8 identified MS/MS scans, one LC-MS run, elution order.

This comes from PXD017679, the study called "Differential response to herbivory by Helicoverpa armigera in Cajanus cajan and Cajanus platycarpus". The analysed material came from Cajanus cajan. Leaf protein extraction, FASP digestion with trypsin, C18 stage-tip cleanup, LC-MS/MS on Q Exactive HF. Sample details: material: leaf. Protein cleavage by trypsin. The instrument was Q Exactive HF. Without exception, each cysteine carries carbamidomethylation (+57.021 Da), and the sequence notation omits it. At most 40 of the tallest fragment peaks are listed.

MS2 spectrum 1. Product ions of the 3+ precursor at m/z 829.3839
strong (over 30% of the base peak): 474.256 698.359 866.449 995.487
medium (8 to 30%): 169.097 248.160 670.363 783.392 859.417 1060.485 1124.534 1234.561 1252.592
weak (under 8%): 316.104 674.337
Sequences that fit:
1. RPAQSSAPAEEQSSSNGQAEPETK	90%
Fragment ions: 248.160 y2; 474.256 y4; 674.337 y6; 859.417 y8; 1060.485 y10; 1234.561 y12; 698.359 b7; 866.449 b9; 995.487 b10; 1124.534 b11; 1252.592 b12; 670.363 a7; 169.097 int PA

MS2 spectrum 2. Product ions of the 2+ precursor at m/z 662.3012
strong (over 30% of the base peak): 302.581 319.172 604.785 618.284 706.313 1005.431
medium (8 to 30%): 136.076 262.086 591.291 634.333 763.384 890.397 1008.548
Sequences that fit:
1. DGVYRDPSDSGR	90%
Fragment ions: 319.172 y3; 618.284 y6; 604.785 y11++; 591.291 b5; 706.313 b6; 890.397 b8; 1005.431 b9; 136.076 imm(Y)

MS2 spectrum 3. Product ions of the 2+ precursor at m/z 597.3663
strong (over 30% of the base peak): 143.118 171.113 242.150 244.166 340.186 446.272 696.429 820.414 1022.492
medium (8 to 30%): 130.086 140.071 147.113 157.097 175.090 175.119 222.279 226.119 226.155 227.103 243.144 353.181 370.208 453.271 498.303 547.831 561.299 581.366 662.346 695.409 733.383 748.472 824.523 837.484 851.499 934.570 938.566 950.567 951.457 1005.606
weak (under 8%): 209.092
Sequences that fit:
1. VGVNKPELLPK	99%
Fragment ions: 147.113 y1; 244.166 y2; 696.429 y6; 824.523 y7; 938.566 y8; 547.831 y10++; 157.097 b2; 370.208 b4; 498.303 b5; 837.484 b8; 950.567 b9; 130.086 y1-NH3; 226.155 y2-H2O; 581.366 y5-H2O; 353.181 b4-NH3; 340.186 int PEL; 453.271 int PELL

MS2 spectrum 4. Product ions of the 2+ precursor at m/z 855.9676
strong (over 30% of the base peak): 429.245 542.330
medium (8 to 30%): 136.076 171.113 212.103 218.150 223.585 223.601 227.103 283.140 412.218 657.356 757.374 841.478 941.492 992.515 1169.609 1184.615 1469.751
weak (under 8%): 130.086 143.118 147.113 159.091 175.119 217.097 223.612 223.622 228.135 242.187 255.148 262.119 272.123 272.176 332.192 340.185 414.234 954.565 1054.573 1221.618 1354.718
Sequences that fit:
1. IKDGLDDLALDIPNAK	99%
Fragment ions: 147.113 y1; 218.150 y2; 332.192 y3; 429.245 y4; 542.330 y5; 657.356 y6; 841.478 y8; 954.565 y9; 1184.615 y11; 1354.718 y13; 1469.751 y14; 242.187 b2; 414.234 b4; 757.374 b7; 941.492 b9; 1054.573 b10; 1169.609 b11; 130.086 y1-NH3; 412.218 y4-NH3; 340.185 b3-NH3; 143.118 int GL-CO; 171.113 int GL; 212.103 int PN; 283.140 int PNA

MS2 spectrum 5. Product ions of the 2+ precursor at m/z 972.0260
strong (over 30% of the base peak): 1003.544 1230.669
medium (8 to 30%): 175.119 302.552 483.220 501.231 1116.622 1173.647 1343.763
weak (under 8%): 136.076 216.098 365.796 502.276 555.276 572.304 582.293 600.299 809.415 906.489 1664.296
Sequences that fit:
1. TGGLGDVLGGLPPALAANGHR	90%
Fragment ions: 175.119 y1; 906.489 y9; 1003.544 y10; 502.276 y10++; 1116.622 y11; 1173.647 y12; 1230.669 y13; 1343.763 y14; 216.098 b3; 501.231 b6; 600.299 b7; 483.220 b6-H2O; 582.293 b7-H2O; 809.415 b10-H2O; 572.304 a7

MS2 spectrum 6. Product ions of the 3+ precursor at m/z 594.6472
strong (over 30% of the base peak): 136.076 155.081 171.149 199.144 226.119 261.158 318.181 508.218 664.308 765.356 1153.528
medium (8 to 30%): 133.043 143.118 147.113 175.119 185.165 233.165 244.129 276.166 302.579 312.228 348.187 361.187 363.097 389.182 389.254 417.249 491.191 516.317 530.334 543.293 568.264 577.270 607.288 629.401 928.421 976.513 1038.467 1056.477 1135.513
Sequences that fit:
1. VVIFGLPGAYTGVCSNK	99%
Fragment ions: 147.113 y1; 261.158 y2; 348.187 y3; 508.218 y4; 607.288 y5; 664.308 y6; 765.356 y7; 928.421 y8; 1056.477 y10; 1153.528 y11; 577.270 y11++; 199.144 b2; 312.228 b3; 516.317 b5; 629.401 b6; 244.129 y2-NH3; 491.191 y4-NH3; 1038.467 y10-H2O; 1135.513 y11-H2O; 568.264 y11-H2O++; 171.149 a2; 155.081 int PG; 226.119 int PGA; 318.181 int IFG; 389.182 int PGAY; 417.249 int VIFG; 133.043 imm(C(cam)); 136.076 imm(Y)

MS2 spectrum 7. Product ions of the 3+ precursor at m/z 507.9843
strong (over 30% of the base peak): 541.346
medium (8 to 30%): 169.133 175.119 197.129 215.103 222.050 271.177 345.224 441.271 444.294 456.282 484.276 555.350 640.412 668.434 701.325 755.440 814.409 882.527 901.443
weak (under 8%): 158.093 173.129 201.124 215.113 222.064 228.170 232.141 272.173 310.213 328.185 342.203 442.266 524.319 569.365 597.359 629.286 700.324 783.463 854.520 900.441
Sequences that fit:
1. VKVDLIVDVPVIGR	99%
Fragment ions: 175.119 y1; 232.141 y2; 345.224 y3; 444.294 y4; 541.346 y5; 271.177 y5++; 640.412 y6; 755.440 y7; 228.170 b2; 442.266 b4; 555.350 b5; 668.434 b6; 882.527 b8; 158.093 y1-NH3; 215.113 y2-NH3; 524.319 y5-NH3; 310.213 b3-NH3; 169.133 int VP-CO; 197.129 int VP; 215.103 int VD; 328.185 int VDL; 342.203 int DLI; 441.271 int VDLI; 456.282 int KVDL

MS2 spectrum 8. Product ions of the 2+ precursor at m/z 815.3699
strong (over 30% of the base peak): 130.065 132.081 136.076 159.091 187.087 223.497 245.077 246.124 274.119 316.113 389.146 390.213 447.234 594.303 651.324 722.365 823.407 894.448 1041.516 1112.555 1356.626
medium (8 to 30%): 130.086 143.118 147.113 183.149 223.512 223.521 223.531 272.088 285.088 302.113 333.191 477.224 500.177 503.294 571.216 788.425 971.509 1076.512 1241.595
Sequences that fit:
1. SWDEAFATAGFGGWK	99%
Fragment ions: 147.113 y1; 333.191 y2; 390.213 y3; 447.234 y4; 594.303 y5; 651.324 y6; 722.365 y7; 823.407 y8; 894.448 y9; 1041.516 y10; 1112.555 y11; 1241.595 y12; 1356.626 y13; 274.119 b2; 389.146 b3; 130.086 y1-NH3; 500.177 b4-H2O; 571.216 b5-H2O; 246.124 a2; 245.077 int DE; 302.113 int WD; 316.113 int DEA; 159.091 imm(W)